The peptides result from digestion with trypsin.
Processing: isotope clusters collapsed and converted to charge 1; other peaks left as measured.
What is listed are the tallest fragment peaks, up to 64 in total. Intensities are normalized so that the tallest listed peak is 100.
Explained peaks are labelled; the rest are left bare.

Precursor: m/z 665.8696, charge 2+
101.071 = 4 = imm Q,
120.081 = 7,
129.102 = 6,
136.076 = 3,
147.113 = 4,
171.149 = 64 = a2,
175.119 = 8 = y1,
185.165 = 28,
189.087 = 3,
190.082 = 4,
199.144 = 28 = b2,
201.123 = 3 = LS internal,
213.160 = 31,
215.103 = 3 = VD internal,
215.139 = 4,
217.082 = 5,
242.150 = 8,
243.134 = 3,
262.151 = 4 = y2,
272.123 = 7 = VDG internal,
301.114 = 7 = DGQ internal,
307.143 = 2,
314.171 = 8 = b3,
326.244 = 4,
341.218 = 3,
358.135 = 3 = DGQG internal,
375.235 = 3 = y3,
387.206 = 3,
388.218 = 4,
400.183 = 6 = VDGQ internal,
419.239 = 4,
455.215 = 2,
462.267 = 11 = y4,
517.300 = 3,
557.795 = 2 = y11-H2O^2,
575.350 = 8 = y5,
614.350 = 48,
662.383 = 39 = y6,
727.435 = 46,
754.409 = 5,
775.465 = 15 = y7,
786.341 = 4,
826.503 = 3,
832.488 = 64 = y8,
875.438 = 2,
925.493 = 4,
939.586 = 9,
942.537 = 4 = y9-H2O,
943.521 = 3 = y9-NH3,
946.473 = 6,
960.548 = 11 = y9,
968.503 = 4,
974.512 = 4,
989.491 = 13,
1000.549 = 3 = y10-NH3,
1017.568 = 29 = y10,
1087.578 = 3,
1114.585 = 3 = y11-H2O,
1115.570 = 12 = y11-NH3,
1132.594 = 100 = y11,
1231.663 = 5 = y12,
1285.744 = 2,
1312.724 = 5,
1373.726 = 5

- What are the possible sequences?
  VVDGQGLSLSLSR
How sure: 99%

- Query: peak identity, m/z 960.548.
  m/z 960.548, ion y9, the last 9 residues (QGLSLSLSR), charge 1+.

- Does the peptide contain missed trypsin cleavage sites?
  No site was missed.

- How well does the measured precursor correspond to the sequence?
  The m/z should be 665.8699 in theory, so the error is -0.4 ppm.

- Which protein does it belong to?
  BEL1-like homeodomain protein 4 (LOC104223661, A0A1U7W4A1, Nicotiana sylvestris), residues 175 to 187; it is shared, with other genes numbering 1.